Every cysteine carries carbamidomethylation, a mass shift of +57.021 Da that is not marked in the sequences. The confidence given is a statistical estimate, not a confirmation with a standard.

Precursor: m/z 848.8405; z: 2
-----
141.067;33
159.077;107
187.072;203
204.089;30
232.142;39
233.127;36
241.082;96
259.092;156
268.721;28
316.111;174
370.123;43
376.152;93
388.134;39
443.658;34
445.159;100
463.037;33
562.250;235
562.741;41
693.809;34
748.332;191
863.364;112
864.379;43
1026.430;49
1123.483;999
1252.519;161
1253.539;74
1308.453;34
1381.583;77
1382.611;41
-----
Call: DAEEEPYDWSNEGR
Match confidence: almost certain
Calculated mass: 1695.6649 Da | Precursor mass error: +0.9 ppm | Matched intensity: 86% | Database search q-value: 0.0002 | Protein match: DNA, SC038 (AO090038000337, Q2U2S6) | Protein positions: 462-475 | Organism: Aspergillus oryzae | Precursor neutral mass: 1695.666 Da
What each peak is:
-----
141.067;33 = none
159.077;107 = a2
187.072;203 = b2
204.089;30 = none
232.142;39 = y2
233.127;36 = none
241.082;96 = EE-H2O internal
259.092;156 = EE internal
268.721;28 = none
316.111;174 = b3
370.123;43 = EEE-H2O internal
376.152;93 = PYD internal
388.134;39 = EEE internal
443.658;34 = none
445.159;100 = b4
463.037;33 = none
562.250;235 = y5
562.741;41 = none
693.809;34 = none
748.332;191 = y6
863.364;112 = y7
864.379;43 = none
1026.430;49 = y8
1123.483;999 = y9
1252.519;161 = y10
1253.539;74 = none
1308.453;34 = none
1381.583;77 = y11
1382.611;41 = none
-----

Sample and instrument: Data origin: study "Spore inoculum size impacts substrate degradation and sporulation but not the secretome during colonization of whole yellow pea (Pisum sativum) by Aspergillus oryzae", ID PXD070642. The study covers Lathyrus oleraceus and Aspergillus oryzae RIB40. Conditions of this sample: material: aqueous extract of colonized pea; time: 7 days; medium: whole yellow pea (solid-state fermentation). Digestion: trypsin. Recorded on Orbitrap Exploris 480.